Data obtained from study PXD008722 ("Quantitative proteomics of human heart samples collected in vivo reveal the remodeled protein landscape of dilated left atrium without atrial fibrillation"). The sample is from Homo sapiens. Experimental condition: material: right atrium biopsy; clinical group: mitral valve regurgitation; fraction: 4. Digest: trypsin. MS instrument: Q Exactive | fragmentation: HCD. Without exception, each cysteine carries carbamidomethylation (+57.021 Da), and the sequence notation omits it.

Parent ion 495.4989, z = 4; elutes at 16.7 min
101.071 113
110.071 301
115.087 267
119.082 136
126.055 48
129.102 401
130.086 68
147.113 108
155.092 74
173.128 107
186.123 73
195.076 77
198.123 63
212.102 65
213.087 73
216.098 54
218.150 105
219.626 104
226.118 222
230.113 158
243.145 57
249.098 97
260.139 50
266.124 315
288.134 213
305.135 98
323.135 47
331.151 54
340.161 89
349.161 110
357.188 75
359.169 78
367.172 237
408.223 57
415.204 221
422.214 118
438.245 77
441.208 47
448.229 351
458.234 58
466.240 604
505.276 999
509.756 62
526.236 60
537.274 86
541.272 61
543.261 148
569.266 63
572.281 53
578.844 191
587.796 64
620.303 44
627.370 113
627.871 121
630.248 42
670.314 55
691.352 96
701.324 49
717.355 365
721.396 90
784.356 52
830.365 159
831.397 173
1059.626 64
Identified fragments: 147.113: y1 +K, 218.150: y2 +A, 408.223: y3 +W(kyn), 505.276: y4 +P, 620.303: y5 +D, 717.355: y6 +P, 831.397: y7 +N, 537.274: y10++ +GGK, 587.796: y11++ +T, 266.124: b2 +HQ, 367.172: b3 +T, 466.240: b4 +V, 691.352: b6 +PQ, 129.102: y1-H2O, 130.086: y1-NH3, 249.098: b2-NH3, 349.161: b3-H2O, 448.229: b4-H2O, 438.245: a4, 186.123: int(GK), 198.123: int(PQ-CO), 212.102: int(NP), 213.087: int(PD), 216.098: int(NT), 226.118: int(PQ), 230.113: int(QT), 243.145: int(KN), 260.139: int(PW(kyn)-CO), 288.134: int(PW(kyn)), 340.161: int(PQN), 357.188: int(GGKN), 359.169: int(PW(kyn)A), 441.208: int(PQNT), 101.071: immonium Q, 110.071: immonium H
Ranked matches:
- HQTVPQNTGGKNPDPW(kyn)AK 90%
Modified residues: oxidation to kynurenine on W16 | Precursor mass error: +0.4 ppm | Taxon: Homo sapiens